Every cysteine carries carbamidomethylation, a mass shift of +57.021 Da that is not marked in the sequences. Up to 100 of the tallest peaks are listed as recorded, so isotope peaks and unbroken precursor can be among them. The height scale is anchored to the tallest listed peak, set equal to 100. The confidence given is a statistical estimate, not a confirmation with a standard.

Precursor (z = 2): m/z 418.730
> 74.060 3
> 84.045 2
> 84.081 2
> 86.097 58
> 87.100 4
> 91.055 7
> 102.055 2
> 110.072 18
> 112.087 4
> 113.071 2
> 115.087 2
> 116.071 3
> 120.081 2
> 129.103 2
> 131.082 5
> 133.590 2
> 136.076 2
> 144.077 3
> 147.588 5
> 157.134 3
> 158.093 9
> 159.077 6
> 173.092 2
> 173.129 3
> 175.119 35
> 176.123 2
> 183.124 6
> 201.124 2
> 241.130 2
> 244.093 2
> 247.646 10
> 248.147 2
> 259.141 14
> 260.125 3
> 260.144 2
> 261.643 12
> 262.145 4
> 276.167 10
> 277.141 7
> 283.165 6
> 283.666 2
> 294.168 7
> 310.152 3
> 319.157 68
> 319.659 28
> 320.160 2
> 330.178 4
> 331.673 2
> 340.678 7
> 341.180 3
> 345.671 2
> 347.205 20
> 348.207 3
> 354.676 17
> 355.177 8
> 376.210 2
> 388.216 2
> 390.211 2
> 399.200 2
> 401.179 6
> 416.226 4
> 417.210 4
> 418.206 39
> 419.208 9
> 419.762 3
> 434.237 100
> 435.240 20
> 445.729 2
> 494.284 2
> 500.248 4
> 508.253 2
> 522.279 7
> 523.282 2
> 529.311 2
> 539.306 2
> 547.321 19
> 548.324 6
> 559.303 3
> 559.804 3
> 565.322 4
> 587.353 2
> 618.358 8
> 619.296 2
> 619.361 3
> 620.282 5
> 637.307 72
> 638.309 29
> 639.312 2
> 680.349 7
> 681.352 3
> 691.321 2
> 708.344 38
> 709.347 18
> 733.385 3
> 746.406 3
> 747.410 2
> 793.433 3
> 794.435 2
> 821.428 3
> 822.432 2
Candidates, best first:
* KFALSN[Deamidated]R [90%]
PTMs: deamidation on N6
Calculated monoisotopic mass: 835.4552 Da
Ions assigned: 175.119 (y(1)), 708.344 (y(6)), 354.676 (y(6)++), 276.167 (b(2)), 347.205 (b(3)), 547.321 (b(5)), 331.673 (b(6)++), 158.093 (y(1)-NH3), 691.321 (y(6)-NH3), 345.671 (y(6)-H2O++), 259.141 (b(2)-NH3), 330.178 (b(3)-NH3), 529.311 (b(5)-H2O), 84.081 (imm(K-NH3)), 86.097 (imm(L/I)), 112.087 (imm(R-NH3)), 120.081 (imm(F)), 87.100 (imm(L/I) 13C), 176.123 (y(1) 13C), 260.144 (b(2)-NH3 13C), 348.207 (b(3) 13C), 355.177 (y(6)++ 13C), 548.324 (b(5) 13C), 709.347 (y(6) 13C)

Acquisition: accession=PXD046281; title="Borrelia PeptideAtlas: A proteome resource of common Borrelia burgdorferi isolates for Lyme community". Species: Borreliella burgdorferi. Sample details: run type: fraction series; strain: B31-5A4; extract: total proteome, high pH reversed-phase fractionation; fraction: fraction 14.